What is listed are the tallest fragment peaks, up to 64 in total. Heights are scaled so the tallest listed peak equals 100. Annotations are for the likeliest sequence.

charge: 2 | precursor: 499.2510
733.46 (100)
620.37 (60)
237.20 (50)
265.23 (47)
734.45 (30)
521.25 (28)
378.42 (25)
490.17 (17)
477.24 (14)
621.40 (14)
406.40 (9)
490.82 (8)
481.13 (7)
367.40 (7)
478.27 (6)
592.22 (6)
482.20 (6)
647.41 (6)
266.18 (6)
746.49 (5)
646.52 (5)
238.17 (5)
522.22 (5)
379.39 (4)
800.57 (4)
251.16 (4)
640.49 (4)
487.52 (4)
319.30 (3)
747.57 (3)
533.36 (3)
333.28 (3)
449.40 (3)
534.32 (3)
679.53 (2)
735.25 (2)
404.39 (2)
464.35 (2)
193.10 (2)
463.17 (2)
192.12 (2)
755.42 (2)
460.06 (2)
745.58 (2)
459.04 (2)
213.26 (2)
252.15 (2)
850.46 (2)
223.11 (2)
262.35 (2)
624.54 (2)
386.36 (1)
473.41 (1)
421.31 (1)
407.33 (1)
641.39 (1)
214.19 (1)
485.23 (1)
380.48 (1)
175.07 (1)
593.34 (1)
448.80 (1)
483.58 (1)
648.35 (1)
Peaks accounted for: 319.30 [y3] | 406.40 [y4] | 521.25 [y5] | 620.37 [y6] | 733.46 [y7] | 367.40 [y7^2] | 265.23 [b2] | 378.42 [b3] | 477.24 [b4] | 592.22 [b5] | 679.53 [b6] | 237.20 [a2] | 490.17 [p-18^2] | 379.39 [b3 M+1] | 407.33 [y4 M+1] | 522.22 [y5 M+1] | 593.34 [b5 M+1] | 621.40 [y6 M+1] | 734.45 [y7 M+1]
Leading candidate: TYIVDSGSR
Probability: 99%
Elemental formula: C42H68N12O16
Mass error: -0.2 ppm
Neutral mass: 996.487 Da
Residues the ladder does not order: T1-Y2, G7-R9

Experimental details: The study's record names Bathymodiolus thermophilus and Bathymodiolus azoricus. Sample conditions: material: gill tissue. Proteins were cut into peptides with trypsin. Fragment m/z values are accurate only to about 0.5.